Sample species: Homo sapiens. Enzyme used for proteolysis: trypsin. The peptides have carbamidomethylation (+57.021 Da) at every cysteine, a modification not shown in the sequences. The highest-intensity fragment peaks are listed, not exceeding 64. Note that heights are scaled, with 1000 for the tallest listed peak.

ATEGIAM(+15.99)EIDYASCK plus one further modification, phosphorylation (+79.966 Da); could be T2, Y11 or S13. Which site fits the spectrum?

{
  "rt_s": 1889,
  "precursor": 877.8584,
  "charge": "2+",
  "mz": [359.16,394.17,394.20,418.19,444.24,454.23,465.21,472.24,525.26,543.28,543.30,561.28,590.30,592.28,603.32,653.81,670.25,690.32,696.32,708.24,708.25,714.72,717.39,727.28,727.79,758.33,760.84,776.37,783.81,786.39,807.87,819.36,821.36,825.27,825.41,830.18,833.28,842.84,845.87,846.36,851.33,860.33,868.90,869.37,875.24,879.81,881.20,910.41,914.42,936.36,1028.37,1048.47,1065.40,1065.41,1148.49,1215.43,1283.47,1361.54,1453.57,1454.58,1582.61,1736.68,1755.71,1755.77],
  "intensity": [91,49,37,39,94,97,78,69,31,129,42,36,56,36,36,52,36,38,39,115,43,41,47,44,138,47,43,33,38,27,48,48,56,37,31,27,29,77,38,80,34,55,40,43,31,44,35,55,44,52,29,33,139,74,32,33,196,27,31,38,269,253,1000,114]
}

The modification sits at Y11, so the peptide is ATEGIAM(+15.99)EIDY(+79.97)ASCK. Y11, not S13, is consistent with y3 at 394.17, y4 at 465.21 and b12 at 1361.54. Checked against y8 at 1065.40, y10 at 1283.47 and y13 at 1582.61: Y11 fits, no fit for T2.

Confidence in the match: 99%
Assignments: 359.16 is b4, 394.17 is y3, 444.24 is a5, 454.23 is b5-18, 465.21 is y4, 472.24 is b5, 525.26 is b6-18, 543.28 is b6, 690.32 is b7, 708.24 is y5, 727.28 is y12(2+), 819.36 is b8, 914.42 is b9-18, 936.36 is y7, 1065.40 is y8, 1283.47 is y10, 1361.54 is b12, 1453.57 is y12, 1454.58 is y12 M+1, 1582.61 is y13